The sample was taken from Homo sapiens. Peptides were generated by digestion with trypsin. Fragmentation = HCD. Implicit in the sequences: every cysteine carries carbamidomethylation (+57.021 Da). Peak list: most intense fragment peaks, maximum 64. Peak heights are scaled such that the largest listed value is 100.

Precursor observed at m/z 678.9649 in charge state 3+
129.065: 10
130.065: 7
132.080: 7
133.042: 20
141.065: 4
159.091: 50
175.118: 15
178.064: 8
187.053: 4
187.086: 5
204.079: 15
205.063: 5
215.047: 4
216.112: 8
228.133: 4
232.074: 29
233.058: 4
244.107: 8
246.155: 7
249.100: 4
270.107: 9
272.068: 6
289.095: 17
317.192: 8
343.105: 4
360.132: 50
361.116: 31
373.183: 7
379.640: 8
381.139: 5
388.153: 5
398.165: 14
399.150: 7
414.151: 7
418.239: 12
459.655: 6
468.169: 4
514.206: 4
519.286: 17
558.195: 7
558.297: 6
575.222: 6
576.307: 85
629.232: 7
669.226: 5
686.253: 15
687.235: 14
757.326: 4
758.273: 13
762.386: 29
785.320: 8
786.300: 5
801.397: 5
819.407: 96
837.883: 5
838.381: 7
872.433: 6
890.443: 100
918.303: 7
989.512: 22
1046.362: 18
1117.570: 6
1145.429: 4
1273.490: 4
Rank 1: CAQPGDQ(deam)CQVAGWGTTAAR
Conf.: 95%
Competing matches: none close
PTMs: deamidation on Q7
Explained intensity: 80%
Backbone bonds with an ion: 16 of 18
Organism: Homo sapiens
Residues the ladder does not order: C1-A2, P4-G5
Fragment annotation:
890.443  y9
819.407  y8
576.307  y6
159.091  imm W
360.132  b3
232.074  b2
762.386  y7
989.512  y10
133.042  a1
1046.362  b9
519.286  y5
289.095  int(CQ)
204.079  a2
175.118  y1
687.235  int(PGDQ(deam)CQ)
398.165  int(QPGD)
758.273  b7
418.239  y4
129.065  int(AG)
270.107  int(PGD)
244.107  int(GW)
317.192  y3
216.112  int(GW-CO)
246.155  y2
838.381  y16²⁺
918.303  b8
629.232  b6
373.183  y7-NH3²⁺
399.150  int(PGDQ(deam))
558.297  y6-H2O
872.433  y9-H2O
1117.570  y11
801.397  y8-H2O
514.206  b5
343.105  b3-NH3
1145.429  b10
1273.490  b12
228.133  int(QV)